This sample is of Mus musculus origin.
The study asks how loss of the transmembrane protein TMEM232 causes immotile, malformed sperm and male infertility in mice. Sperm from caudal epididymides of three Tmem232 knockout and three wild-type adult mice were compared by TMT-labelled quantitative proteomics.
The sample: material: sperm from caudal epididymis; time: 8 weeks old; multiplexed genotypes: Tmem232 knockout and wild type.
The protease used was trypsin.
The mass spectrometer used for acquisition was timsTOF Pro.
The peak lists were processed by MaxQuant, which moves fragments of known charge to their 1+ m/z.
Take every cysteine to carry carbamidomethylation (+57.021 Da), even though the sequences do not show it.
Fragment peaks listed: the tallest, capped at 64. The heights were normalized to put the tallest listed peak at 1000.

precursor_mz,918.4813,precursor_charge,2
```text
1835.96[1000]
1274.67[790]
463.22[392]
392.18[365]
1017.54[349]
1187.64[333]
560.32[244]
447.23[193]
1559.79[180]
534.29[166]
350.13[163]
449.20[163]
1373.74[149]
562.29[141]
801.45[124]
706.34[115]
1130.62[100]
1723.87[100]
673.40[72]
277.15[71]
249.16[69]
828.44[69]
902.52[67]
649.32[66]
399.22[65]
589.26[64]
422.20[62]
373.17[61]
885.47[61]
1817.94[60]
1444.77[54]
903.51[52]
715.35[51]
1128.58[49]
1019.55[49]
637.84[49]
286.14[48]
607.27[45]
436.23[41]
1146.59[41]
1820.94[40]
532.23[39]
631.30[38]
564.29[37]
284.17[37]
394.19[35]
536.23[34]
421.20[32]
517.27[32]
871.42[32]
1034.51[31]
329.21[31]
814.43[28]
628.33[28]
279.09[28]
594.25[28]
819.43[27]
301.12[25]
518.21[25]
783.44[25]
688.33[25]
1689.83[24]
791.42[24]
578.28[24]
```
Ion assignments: 249.16 a2; 277.15 b2; 284.17 y2; 286.14 internal-DAV; 373.17 internal-DAVS; 392.18 b3; 447.23 y3; 449.20 internal-YDAV; 463.22 b4; 534.29 a5; 560.32 y4; 562.29 b5; 631.30 b6-H2O; 637.84 y11 2+; 649.32 b6; 673.40 y5; 688.33 b7-H2O; 706.34 b7; 801.45 y6; 819.43 b8; 885.47 y7-NH3; 902.52 y7; 1017.54 y8; 1130.62 y9; 1187.64 y10; 1274.67 y11; 1373.74 y12; 1444.77 y13; 1559.79 y14; 1689.83 b15; 1835.96 prec
Best hit: IYDAVSGIDTQIIYHK [confident, 99%]
PTMs: none; Chemical formula: C84H130N20O26; Calculated mass: 1834.9465 Da; Share of listed intensity explained: 79%; Bonds covered: 14 of 15; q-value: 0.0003; Protein match: Laminin subunit alpha-4 (Lama4, P97927); Residues: 644-659; Organism: Mus musculus; Observed mass: 1834.948 Da